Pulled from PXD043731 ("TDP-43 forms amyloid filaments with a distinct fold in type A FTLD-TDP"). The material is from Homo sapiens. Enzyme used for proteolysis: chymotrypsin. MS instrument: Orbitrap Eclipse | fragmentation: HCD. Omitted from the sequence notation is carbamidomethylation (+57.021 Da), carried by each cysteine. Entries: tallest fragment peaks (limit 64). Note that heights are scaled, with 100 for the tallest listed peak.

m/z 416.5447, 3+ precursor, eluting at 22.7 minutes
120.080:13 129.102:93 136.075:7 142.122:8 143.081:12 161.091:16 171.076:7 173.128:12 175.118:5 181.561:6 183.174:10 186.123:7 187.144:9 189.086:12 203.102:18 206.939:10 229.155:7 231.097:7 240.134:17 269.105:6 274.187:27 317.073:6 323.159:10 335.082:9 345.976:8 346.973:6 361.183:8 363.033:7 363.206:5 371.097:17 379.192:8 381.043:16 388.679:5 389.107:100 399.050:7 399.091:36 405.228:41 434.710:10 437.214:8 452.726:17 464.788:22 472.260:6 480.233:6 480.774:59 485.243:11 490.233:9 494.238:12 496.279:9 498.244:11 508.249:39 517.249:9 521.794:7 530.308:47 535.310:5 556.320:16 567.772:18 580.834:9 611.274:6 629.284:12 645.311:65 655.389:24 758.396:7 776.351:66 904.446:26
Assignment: LTEKMHARDF
Confidence: confident
Also possible: none found
PTMs: none | Chemical formula: C54H86N16O16S | Intensity explained: 26% | Backbone bonds with an ion: 7 of 9
Marked peaks: 120.080 F immonium, 187.144 a2, 323.159 y5++, 388.679 y6++, 437.214 y3, 452.726 y7++, 480.233 int HARD, 490.233 int TEKM, 508.249 y4, 517.249 y8++, 567.772 y9++, 645.311 y5, 776.351 y6, 904.446 y7